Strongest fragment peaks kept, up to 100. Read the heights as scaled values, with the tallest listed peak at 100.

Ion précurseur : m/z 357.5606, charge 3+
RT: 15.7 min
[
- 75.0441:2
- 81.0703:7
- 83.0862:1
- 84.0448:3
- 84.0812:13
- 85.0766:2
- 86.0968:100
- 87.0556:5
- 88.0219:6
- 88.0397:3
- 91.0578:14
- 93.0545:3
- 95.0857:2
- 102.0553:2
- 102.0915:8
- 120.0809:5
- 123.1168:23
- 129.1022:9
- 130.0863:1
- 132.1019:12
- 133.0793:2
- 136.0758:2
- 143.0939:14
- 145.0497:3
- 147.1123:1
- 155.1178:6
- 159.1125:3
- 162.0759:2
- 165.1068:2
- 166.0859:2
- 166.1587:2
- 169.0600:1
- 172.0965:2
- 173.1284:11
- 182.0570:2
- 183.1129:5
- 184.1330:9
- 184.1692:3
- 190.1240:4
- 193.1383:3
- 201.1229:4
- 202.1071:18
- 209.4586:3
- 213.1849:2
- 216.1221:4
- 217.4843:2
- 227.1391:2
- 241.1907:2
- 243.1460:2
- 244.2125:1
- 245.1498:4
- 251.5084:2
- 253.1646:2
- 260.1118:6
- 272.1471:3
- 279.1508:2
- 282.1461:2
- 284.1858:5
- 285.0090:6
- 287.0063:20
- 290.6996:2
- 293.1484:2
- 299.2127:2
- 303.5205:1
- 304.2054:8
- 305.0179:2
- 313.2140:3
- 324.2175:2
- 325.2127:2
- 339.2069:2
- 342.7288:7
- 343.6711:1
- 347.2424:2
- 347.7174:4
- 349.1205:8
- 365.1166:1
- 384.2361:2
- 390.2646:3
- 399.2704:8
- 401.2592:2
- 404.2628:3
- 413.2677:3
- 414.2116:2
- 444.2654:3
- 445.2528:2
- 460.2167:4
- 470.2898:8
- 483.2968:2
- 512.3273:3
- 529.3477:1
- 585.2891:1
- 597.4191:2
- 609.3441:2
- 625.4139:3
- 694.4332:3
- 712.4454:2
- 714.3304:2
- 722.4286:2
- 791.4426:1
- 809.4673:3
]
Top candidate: IRNKLSLNL, probability 0.98
Chemical formula: C47H87N15O13; Theoretical neutral mass: 1069.6608 Da; Precursor mass error: -0.8 ppm; Cleavages seen: 6 of 8; Taxon: Homo sapiens; Precursor neutral mass: 1069.660 Da; Residues whose order the peaks leave open: I1-N3
Ion assignments:
84.0812: imm. K-NH3
86.0968: imm. L/I
87.0556: imm. N
132.1019: y1
253.1646: b2-NH3
304.2054: b5-H2O²⁺
313.2140: b5²⁺
347.7174: b6-H2O²⁺
384.2361: b3
404.2628: b7-H2O²⁺
413.2677: b7²⁺
470.2898: b8²⁺
512.3273: b4
597.4191: a5
625.4139: b5
694.4332: b6-H2O
712.4454: b6

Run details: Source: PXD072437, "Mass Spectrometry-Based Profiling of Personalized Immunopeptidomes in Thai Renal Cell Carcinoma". Sample species: Homo sapiens. Immunopeptidomes of renal cell carcinoma tumours from 13 patients were profiled to find tumour-specific HLA class I ligands and neoantigens. Patient exome sequencing gave personalised protein databases. Peptides were identified by database search and de novo sequencing, and each tumour's peptides were fractionated and run as a fraction series. The sample: material: kidney tumour tissue; clinical group: renal cell carcinoma; extract: HLA class I immunopeptides (W6/32 immunoprecipitation); fraction: 4. Proteolytic digestion was not part of the sample preparation. Acquisition was done on Q Exactive HF.